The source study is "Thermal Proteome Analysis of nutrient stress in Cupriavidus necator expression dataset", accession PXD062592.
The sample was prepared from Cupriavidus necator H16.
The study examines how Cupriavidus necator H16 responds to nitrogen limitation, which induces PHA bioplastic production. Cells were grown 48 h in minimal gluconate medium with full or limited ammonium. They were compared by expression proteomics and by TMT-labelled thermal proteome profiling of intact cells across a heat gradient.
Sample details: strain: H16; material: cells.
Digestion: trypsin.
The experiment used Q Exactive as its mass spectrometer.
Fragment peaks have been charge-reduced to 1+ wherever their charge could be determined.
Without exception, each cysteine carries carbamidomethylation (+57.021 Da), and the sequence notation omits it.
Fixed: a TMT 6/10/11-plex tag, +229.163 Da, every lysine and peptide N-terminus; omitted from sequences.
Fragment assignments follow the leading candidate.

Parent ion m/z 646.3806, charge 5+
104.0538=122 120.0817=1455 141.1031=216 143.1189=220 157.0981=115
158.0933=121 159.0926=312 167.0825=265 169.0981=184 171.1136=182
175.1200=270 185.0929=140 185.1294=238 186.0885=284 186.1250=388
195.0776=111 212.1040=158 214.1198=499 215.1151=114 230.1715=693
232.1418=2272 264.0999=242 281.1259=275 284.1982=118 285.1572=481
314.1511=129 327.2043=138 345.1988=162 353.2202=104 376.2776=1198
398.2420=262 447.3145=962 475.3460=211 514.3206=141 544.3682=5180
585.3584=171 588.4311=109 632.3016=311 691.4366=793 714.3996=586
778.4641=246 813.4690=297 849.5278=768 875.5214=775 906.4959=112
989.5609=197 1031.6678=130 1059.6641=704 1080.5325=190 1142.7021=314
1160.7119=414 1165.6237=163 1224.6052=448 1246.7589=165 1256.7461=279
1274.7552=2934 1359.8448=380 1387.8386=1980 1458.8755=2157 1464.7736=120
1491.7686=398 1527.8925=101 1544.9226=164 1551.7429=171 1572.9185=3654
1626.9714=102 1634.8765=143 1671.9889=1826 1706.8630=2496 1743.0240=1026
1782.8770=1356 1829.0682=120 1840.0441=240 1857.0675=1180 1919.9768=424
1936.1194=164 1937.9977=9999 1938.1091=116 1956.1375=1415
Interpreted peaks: 376.2776 (y1+); 447.3145 (y2+); 544.3682 (y3+); 691.4366 (y4+); 778.4641 (y5+); 875.5214 (y6+); 989.5609 (y7+); 345.1988 (b1+); 849.5278 (b3+); 1059.6641 (b5+); 1160.7119 (b6+); 1274.7552 (b7+); 1387.8386 (b8+); 1458.8755 (b9+); 1572.9185 (b10+); 1671.9889 (b11+); 1743.0240 (b12+); 1857.0675 (b13+); 1956.1375 (b14+); 1936.1194 (y17-H2O+); 1142.7021 (b6-H2O+); 1256.7461 (b7-H2O+); 1840.0441 (b13-NH3+); 1031.6678 (a5+); 1246.7589 (a7+); 1359.8448 (a8+); 1544.9226 (a10+); 1829.0682 (a13+); 141.1031 (int. PA-CO); 143.1189 (int. VA-CO); 157.0981 (int. PS-CO); 158.0933 (int. AN-CO); 167.0825 (int. PS-H2O); 169.0981 (int. PA); 171.1136 (int. VA); 185.0929 (int. PS); 185.1294 (int. LA); 186.0885 (int. AN); 186.1250 (int. NV-CO); 212.1040 (int. NP); 214.1198 (int. NV); 284.1982 (int. VIA); 285.1572 (int. ANV); 327.2043 (int. NVI); 398.2420 (int. LANV); 120.0817 (imm F); 230.1715 (cleaved tag)
Top hit: DFKPITNLANVANVIAVNPSFPAK [99%]
Modified residues: only the fixed ones
Chemical formula: C141[13C]12H246N33[15N]3O39
Mass error: -0.6 ppm
Bond coverage: 19 of 23
Observed mass: 3226.867 Da
Residues the ladder does not order: F2-K3, P4-I5, I15-V17